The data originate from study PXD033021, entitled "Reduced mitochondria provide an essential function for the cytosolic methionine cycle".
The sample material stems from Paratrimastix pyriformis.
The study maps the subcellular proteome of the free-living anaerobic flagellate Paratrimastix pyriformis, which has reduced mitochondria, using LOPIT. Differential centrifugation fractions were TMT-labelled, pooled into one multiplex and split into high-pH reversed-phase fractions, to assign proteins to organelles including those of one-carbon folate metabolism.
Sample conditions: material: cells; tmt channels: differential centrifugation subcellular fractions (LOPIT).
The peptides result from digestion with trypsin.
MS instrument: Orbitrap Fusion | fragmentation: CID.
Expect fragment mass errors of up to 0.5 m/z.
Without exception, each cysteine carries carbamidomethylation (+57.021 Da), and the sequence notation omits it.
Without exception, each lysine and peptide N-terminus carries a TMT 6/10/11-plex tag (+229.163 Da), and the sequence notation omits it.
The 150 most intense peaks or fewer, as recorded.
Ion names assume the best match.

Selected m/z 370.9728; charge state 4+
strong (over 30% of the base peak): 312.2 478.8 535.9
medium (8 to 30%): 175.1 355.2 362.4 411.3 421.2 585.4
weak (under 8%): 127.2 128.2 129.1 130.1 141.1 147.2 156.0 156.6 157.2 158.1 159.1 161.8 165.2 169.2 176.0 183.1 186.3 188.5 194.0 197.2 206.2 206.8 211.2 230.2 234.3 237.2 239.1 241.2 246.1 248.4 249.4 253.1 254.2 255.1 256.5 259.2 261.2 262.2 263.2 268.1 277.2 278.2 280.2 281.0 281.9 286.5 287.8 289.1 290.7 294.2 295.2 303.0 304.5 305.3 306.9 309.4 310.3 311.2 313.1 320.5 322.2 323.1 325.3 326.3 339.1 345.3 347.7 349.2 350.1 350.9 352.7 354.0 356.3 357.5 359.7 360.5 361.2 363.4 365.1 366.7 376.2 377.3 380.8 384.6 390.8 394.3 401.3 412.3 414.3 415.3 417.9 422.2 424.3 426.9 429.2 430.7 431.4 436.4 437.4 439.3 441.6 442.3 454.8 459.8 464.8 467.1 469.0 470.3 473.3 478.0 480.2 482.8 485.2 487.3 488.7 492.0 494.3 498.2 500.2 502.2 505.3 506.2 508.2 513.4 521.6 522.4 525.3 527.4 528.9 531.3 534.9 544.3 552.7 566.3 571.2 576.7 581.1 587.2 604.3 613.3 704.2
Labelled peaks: 175.1 y1, 312.2 y2, 411.3 y3, 525.3 y4, 361.2 y6(2+), 439.3 y7(2+), 377.3 b1, 505.3 b2, 478.8 b6(2+), 535.9 b7(2+), 585.4 b8(2+), 487.3 b2-H2O, 412.3 y3 iso1, 506.2 b2 iso1
Peptide: FQVRPVNVHR (confident)
Elemental formula: C64[13C]4H110N21[15N]O15
Calculated mass: 1479.8626 Da
Intensity explained: 51%
Bond coverage: 8 of 9
Source protein: aspartyl aminopeptidase (PAPYR_2883, A0ABQ8UV87)